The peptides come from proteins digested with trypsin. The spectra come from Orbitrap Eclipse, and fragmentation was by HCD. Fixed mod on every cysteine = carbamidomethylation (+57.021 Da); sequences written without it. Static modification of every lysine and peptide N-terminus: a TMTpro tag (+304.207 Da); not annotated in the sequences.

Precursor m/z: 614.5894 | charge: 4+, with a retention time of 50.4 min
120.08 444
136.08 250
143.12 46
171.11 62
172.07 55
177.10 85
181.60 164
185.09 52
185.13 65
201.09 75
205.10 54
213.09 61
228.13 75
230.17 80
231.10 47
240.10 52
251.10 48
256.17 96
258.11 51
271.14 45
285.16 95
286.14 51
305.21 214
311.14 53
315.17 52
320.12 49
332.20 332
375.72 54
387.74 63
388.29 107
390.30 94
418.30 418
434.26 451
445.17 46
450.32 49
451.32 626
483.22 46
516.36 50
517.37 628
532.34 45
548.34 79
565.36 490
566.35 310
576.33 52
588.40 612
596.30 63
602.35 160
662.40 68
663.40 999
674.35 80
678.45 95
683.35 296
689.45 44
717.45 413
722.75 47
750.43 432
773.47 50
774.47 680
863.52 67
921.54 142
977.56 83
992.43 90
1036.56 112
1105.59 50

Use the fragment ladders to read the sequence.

The precursor ion at m/z 614.5894 carries charge 4+, so its neutral mass is 2454.328 Da.

y fragments, read from the C-terminus, starting with one water and one proton (19.018):
y1 451.32: +432.30 = K(+304.21)
y2 566.35: +115.03 = D
y3 663.40: +97.05 = P
y4 750.43: +87.03 = S
y5 863.52: +113.09 = L/I
y6 977.56: +114.04 = N
Mass difference, last y ion to MH+: 1477.78 = an open gap

Starting from a proton (1.007), the b series reads from the N-terminus:
b1 418.30: +417.29 = L/I with the terminal +304.21
b2 517.37: +99.07 = V
b3 588.40: +71.03 = A
b4 717.45: +129.05 = E
b5 774.47: +57.02 = G
b6 921.54: +147.07 = F
b7 1036.56: +115.02 = D

The complement of y 977.56 lies 442.22 from b 1036.56: an open gap

The steps fix LVAEGFD(442.22 Da)NLSPDK, where a mass stands for residues that they leave open. L = Leu or Ile.

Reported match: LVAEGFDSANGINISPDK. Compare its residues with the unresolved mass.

The gap of 442.22 is SANGI, calculated 442.218.
The whole peptide comes to 2454.325 Da, against 2454.328 measured.

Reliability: firm, 99%
What each peak is:
ion	m/z
y3	663.40
b5	774.47
b2	517.37
y1	451.32
b3	588.40
imm F	120.08
y4	750.43
b1	418.30
b4	717.45
y3^2	332.20
y2	566.35
tag ion	305.21
b6	921.54
b7	1036.56
NGI internal	285.16
a1	390.30
GF-CO internal	177.10
y6	977.56
y2-H2O	548.34
IN internal	228.13
AE internal	201.09
y5	863.52
VA internal	171.11
PD internal	213.09
NG internal	172.07
GF internal	205.10
y4^2	375.72
SP internal	185.09
NIS internal	315.17
AEG-H2O internal	240.10
AEG internal	258.11
b8-H2O	1105.59
GFD internal	320.12
VA-CO internal	143.12
a4	689.45